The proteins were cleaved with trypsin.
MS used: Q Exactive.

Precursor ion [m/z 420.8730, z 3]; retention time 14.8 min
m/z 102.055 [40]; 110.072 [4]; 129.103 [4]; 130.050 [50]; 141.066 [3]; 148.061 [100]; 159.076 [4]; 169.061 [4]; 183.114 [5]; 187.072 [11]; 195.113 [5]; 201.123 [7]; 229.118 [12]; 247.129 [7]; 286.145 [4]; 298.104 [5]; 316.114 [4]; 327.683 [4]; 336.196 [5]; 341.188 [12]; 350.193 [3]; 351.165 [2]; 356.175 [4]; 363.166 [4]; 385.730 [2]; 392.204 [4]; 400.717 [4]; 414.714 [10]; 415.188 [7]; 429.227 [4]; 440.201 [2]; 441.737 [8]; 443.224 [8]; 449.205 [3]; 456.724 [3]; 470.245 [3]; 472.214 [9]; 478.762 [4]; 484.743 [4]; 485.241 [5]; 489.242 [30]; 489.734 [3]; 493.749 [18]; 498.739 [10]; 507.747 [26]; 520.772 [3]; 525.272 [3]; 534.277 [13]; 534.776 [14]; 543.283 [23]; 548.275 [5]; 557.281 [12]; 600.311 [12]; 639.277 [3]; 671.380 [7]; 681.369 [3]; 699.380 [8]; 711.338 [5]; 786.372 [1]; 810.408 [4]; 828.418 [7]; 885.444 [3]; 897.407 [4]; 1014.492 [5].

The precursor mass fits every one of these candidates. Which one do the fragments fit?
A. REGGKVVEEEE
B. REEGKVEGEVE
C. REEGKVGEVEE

Answer: B

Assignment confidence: confident, 99%
Ion assignments: 102.055 imm E; 130.050 y1-H2O+; 148.061 y1+; 159.076 int(EG-CO); 169.061 int(EG-H2O); 187.072 int(EG); 229.118 y2-H2O+; 247.129 y2+; 298.104 int(EEG-H2O); 316.114 int(EEG); 341.188 b6-H2O++; 350.193 b6++; 414.714 b7++; 443.224 b8++; 472.214 b4+; 498.739 b9-H2O++; 507.747 b9++; 548.275 b10-H2O++; 557.281 b10++; 600.311 b5+; 671.380 a6+; 681.369 b6-H2O+; 699.380 b6+; 810.408 b7-H2O+; 828.418 b7+; 885.444 b8+; 1014.492 b9+